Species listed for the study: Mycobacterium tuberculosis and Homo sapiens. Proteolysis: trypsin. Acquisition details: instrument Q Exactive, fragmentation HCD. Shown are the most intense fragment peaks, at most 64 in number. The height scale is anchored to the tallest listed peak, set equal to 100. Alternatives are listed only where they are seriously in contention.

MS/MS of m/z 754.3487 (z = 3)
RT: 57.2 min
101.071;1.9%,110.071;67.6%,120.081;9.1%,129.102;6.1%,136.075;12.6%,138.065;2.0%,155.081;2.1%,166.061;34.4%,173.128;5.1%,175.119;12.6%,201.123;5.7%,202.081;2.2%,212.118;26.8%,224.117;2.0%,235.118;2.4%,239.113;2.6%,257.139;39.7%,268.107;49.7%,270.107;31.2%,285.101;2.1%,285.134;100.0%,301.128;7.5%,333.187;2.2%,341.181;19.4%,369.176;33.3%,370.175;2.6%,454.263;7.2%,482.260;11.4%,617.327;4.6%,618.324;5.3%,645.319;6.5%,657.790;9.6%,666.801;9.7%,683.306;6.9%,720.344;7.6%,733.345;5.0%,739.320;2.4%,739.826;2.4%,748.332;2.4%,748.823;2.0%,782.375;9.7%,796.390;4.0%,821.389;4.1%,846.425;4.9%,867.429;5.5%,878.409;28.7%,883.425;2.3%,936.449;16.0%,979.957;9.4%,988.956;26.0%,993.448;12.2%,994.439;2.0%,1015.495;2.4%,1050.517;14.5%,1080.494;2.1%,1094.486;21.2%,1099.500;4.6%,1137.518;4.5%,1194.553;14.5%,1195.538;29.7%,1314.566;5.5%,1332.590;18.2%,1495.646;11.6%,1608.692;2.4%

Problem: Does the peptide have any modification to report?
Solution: Yep: carbamidomethylation on C17.

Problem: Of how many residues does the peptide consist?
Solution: The peptide is 21 residues long.

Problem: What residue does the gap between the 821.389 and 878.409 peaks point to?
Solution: The spacing of 57.020 matches glycine (G), whose residue mass is 57.021.

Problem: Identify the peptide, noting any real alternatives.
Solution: FHPGDVIYHTTDGTGGC(+57.02)ISAR
Confidence: 99%

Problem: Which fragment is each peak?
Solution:
- imm. H, 110.071
- imm. F, 120.081
- imm. Y, 136.075
- int PG, 155.081
- int IS-CO, 173.128
- y1, 175.119
- int IS, 201.123
- int HP, 235.118
- int HT, 239.113
- a2, 257.139
- int PGD, 270.107
- b2, 285.134
- int YH, 301.128
- y3, 333.187
- int PGDV, 369.176
- int PGDVI, 482.260
- y6-H2O, 645.319
- y13-H2O++, 657.790
- y13++, 666.801
- b12-H2O++, 683.306
- y7, 720.344
- y14-H2O++, 739.320
- y14-NH3++, 739.826
- y14++, 748.332
- y8, 821.389
- y9, 878.409
- y19-H2O++, 979.957
- y19++, 988.956
- y10, 993.448
- y11, 1094.486
- y12, 1195.538
- y13-H2O, 1314.566
- y13, 1332.590
- y14, 1495.646

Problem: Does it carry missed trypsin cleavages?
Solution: Missed sites: 0.

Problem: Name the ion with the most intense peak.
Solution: Ion b2 is the peak at m/z 285.134: the first 2 residues (FH), charge 1+.

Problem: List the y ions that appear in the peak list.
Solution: y1, y3, y7, y8, y9, y10, y11, y12, y13, y14 and y19.

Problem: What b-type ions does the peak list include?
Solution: b2.